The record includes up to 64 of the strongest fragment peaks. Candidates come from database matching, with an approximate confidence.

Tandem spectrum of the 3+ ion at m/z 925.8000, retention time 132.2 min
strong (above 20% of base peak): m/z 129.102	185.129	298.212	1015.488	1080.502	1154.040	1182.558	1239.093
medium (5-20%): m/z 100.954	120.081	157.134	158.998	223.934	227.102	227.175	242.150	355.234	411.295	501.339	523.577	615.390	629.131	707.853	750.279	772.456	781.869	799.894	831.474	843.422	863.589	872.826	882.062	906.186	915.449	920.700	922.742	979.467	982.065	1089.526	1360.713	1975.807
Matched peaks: 501.339 [y(4)], 772.456 [y(7) +GDV], 707.853 [y(12)++], 979.467 [y(17)++], 1080.502 [y(19)++ +MA], 1154.040 [y(20)++ +F], 1182.558 [y(21)++ +G], 1239.093 [y(22)++ +L], 185.129 [b(2) +AL], 298.212 [b(3) +I], 411.295 [b(4) +L], 615.390 [b(6) +GF], 1360.713 [b(13)], 129.102 [y(1)-H2O], 157.134 [a(2)], 227.175 [internal LI], 242.150 [internal IQ], 355.234 [internal IQI], 120.081 [Imm-F]
Top candidate: ALILGFMAGSRENPC(+57.02)QEQGDVIQIK isolated at M+1
Probability correct: 90%
Not ruled out: nothing close
Modifications: carbamidomethylation on C15
Formula: C119H196N34O38S2
Theoretical neutral mass: 2773.3891 Da
Matched intensity: 67%
Bonds covered: 9 of 24
Source protein: Negative elongation factor A (NELFA, Q9H3P2)
Species: Homo sapiens
Observed mass: 2774.378 Da (M+1 peak)

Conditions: Organism of origin: Homo sapiens. Sample conditions: strain: K562; material: cytoplasmic fraction; extract: total protein; method: nanoLC-MS/MS Q Exactive Plus, data-dependent; fraction: unfractionated. Proteins were subjected to digestion with trypsin. Fragment ions were generated by HCD.